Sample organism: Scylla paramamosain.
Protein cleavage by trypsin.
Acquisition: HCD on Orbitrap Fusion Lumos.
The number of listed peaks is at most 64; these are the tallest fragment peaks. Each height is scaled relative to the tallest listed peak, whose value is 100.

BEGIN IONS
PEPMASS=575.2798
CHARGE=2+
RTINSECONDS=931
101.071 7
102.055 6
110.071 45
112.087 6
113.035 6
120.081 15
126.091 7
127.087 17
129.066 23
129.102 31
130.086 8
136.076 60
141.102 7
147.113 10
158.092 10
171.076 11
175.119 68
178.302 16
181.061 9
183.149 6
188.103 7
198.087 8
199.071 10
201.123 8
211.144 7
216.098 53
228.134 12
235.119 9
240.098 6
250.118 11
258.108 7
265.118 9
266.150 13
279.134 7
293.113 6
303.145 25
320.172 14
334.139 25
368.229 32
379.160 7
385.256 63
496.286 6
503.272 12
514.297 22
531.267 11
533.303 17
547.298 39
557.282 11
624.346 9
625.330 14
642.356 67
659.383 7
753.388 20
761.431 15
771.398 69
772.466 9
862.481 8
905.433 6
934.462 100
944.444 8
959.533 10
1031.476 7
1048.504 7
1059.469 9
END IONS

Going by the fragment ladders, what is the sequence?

The precursor has m/z 575.2798 and charge 2+, which gives a neutral mass of 1148.545 Da.

The y series goes from the C-terminus, and its starting value is water plus a proton (19.018):
y1 175.119: +156.101 = R
y3 385.256: +210.137 = perhaps L/I + P (order unknown)
y4 514.297: +129.041 = E
y5 642.356: +128.059 = Q
y6 771.398: +129.042 = E
y7 934.462: +163.064 = Y
y8 1048.504: +114.042 = N
Gap from the last y ion to MH+: 101.05 = T

From a start of one proton (1.007), the b ions read from the N-terminal end:
b2 216.098: +215.091 = perhaps N + T, or Q + S (order unknown)
b3 379.160: +163.062 = Y

These steps get as far as TNYEQE(210.137 Da)R, leaving the gaps open.

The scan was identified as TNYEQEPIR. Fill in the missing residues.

210.137: PI, 210.137 by calculation
The whole peptide comes to 1148.546 Da, against 1148.545 measured.

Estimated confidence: very strong
Fragment assignments: 101.07: imm. Q | 102.06: imm. E | 112.09: imm. R-NH3 | 136.08: imm. Y | 158.09: y1-NH3 | 175.12: y1 | 183.15: internal PI-CO | 188.10: a2 | 198.09: b2-H2O | 199.07: b2-NH3 | 211.14: internal PI | 216.10: b2 | 240.10: internal EQ-H2O | 258.11: internal EQ | 265.12: internal YE-CO | 293.11: internal YE | 368.23: y3-NH3 | 379.16: b3 | 385.26: y3 | 496.29: y4-H2O | 514.30: y4 | 624.35: y5-H2O | 625.33: y5-NH3 | 642.36: y5 | 753.39: y6-H2O | 771.40: y6 | 934.46: y7 | 1031.48: y8-NH3 | 1048.50: y8